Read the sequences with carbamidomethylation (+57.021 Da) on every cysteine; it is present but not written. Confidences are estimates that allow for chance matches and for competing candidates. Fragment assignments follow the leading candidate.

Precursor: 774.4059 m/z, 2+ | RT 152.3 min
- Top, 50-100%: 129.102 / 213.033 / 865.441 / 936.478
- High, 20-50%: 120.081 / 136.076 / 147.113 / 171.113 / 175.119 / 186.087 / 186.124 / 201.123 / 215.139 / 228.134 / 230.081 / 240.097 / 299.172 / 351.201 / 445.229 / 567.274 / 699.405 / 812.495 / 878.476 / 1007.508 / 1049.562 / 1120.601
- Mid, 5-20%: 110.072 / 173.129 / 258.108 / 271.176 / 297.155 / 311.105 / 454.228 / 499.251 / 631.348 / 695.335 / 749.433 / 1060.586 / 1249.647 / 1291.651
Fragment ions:
m/z 936.478: y9
m/z 865.441: y8
m/z 129.102: y1-H2O
m/z 1049.562: y10
m/z 1120.601: y11
m/z 120.081: immonium F
m/z 299.172: b3
m/z 147.113: y1
m/z 567.274: y5
m/z 171.113: b2
m/z 240.097: int(QE-H2O)
m/z 186.087: int(GQ)
m/z 351.201: y3
m/z 1249.647: y12
m/z 271.176: a3
m/z 258.108: int(QE)
m/z 695.335: y6
m/z 499.251: b5
Ranked matches:
- LGQEAIAGLQSEGFK (confidence 99%)
PTMs: none | Formula: C68H110N18O23 | Mass error: -1.2 ppm | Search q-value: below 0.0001 | Organism: Danio rerio | Order taken from the database: L1-G2, G8-L9, S11-E12, G13-F14

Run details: The sample was obtained from Danio rerio. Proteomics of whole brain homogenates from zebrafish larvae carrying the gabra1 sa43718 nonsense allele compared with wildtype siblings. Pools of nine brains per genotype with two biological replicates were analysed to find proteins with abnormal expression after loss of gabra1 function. For digestion, trypsin was used. Tandem mass spectra were obtained on Q Exactive.